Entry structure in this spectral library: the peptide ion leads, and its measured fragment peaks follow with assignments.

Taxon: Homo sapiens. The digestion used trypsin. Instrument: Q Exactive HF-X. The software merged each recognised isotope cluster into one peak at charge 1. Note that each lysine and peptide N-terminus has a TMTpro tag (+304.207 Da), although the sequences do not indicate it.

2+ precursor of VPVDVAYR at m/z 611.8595
110.072(203)
112.087(45) (Imm-R-NH3)
115.087(31)
116.071(41)
120.081(39)
136.076(183) (Imm-Y)
158.093(102) (y1-NH3)
169.134(56) (int PV-CO)
175.119(468) (y1)
197.129(52) (int PV)
206.093(49)
207.113(33) (int AY-CO)
229.130(22)
230.170(89)
232.177(27)
233.180(53)
235.108(24) (int AY)
248.194(28)
286.140(36) (int DVA)
300.444(31)
304.230(24)
305.214(188) (intact tag)
312.156(306) (int PVD)
321.156(139) (y2-NH3)
323.225(87)
338.182(46) (y2)
342.214(22)
376.288(221) (a1)
383.193(28)
383.229(85)
392.193(48) (y3-NH3)
404.283(456) (b1)
409.220(64) (y3)
411.224(130) (int PVDV)
418.299(19)
451.320(50)
454.267(31)
482.262(116) (int PVDVA)
491.261(27) (y4-NH3)
508.288(904) (y4)
600.405(19) (b3)
606.289(34) (y5-NH3)
623.316(42) (y5)
645.324(33) (int PVDVAY)
715.433(263) (b4)
730.382(27)
802.411(76) (y7-NH3)
814.501(41) (b5)
819.437(396) (y7)
885.537(39) (b6)
918.507(23)
975.515(20)
990.538(23)
993.551(42)
997.512(96)
1001.527(29)
1002.527(63)
1044.553(91)
1049.566(167)
1061.575(623)
1066.590(1000)
1094.584(65)
1157.648(64)
1222.714(338) (p)
Est. probability: 0.99